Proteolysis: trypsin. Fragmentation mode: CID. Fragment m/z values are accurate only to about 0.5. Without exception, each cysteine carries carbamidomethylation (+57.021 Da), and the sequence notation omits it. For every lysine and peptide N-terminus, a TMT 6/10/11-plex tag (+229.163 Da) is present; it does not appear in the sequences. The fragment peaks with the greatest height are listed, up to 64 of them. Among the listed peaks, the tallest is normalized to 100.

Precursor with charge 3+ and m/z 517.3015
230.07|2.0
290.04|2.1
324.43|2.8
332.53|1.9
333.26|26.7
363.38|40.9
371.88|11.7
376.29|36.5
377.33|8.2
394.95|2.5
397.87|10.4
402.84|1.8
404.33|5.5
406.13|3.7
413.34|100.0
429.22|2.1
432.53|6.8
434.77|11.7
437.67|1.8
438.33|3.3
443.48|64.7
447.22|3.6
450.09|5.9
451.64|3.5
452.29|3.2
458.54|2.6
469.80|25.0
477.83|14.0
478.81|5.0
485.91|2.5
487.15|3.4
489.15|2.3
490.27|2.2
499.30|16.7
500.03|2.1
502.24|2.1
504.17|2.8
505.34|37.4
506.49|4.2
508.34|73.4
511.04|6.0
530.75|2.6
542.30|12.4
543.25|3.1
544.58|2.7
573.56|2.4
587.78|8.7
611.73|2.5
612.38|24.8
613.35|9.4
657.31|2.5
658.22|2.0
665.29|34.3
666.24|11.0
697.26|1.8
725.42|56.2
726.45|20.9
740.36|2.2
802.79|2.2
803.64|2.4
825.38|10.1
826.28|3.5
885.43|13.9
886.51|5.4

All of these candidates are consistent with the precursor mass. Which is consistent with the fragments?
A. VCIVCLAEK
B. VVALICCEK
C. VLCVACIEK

B: VVALICCEK. Series b and y, matched ions: 4 for A, 12 for B and 3 for C.

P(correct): 0.99
Peak identities: {"y(1)": 376.29, "y(2)": 505.34, "y(3)": 665.29, "y(3)++": 333.26, "y(4)": 825.38, "y(4)++": 413.34, "y(5)++": 469.80, "b(3)": 499.30, "b(4)": 612.38, "b(5)": 725.42, "b(5)++": 363.38, "b(6)": 885.43, "b(6)++": 443.48, "b(8)++": 587.78, "b(6)-H2O++ or b(6)-NH3++": 434.77, "y(1) isotope": 377.33, "y(2) isotope": 506.49, "b(4) isotope": 613.35, "y(3) isotope": 666.24, "b(5) isotope": 726.45, "y(4) isotope": 826.28, "b(6) isotope": 886.51}